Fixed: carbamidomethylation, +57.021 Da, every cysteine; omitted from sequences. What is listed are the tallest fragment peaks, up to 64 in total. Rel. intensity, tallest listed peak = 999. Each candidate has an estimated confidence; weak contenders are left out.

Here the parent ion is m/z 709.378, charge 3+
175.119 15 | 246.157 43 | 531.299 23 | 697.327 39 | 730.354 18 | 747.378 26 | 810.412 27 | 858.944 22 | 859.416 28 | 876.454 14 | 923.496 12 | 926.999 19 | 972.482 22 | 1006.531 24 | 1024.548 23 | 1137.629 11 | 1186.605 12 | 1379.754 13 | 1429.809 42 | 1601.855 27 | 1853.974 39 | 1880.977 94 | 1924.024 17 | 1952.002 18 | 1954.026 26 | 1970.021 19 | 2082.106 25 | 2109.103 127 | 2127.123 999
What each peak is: 175.119 [y1+], 246.157 [y2+], 531.299 [y4+], 747.378 [y6+], 1429.809 [y12+], 1601.855 [y14+], 858.944 [y15++], 697.327 [b7+], 810.412 [b8+], 923.496 [b9+], 1024.548 [b10+], 1137.629 [b11+], 1379.754 [b13+], 1880.977 [b17+], 1952.002 [b18+], 730.354 [y6-NH3+], 972.482 [y8-NH3+], 1186.605 [y10-NH3+], 1954.026 [y17-H2O+], 1006.531 [b10-H2O+], 1924.024 [a18+]
Rank 1: GPVRDGDILTLLESEREAR - confident
Share of listed intensity explained: 30%
Bond coverage: 11 of 18
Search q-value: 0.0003
From protein: Small ribosomal subunit protein eS28 (RpS28, Q962Q2)
Species: Spodoptera frugiperda
Neutral mass: 2125.112 Da
Order taken from the database: G1-R4, G6-D7, L12-E13, S14-E15, R16-E17

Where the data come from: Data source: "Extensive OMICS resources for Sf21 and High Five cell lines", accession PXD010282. The study's record names Spodoptera frugiperda and Trichoplusia ni. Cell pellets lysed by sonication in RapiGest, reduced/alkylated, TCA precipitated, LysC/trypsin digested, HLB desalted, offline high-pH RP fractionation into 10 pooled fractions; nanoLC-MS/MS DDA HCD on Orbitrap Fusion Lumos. Experimental condition: strain: High Five; material: cells; extract: tryptic peptides, high pH reversed-phase prefractionated; method: MaxQuant Andromeda peak list, HCD FTMS. Proteins were cut into peptides with trypsin. Charge deconvolution was applied to those fragments whose charge was readable.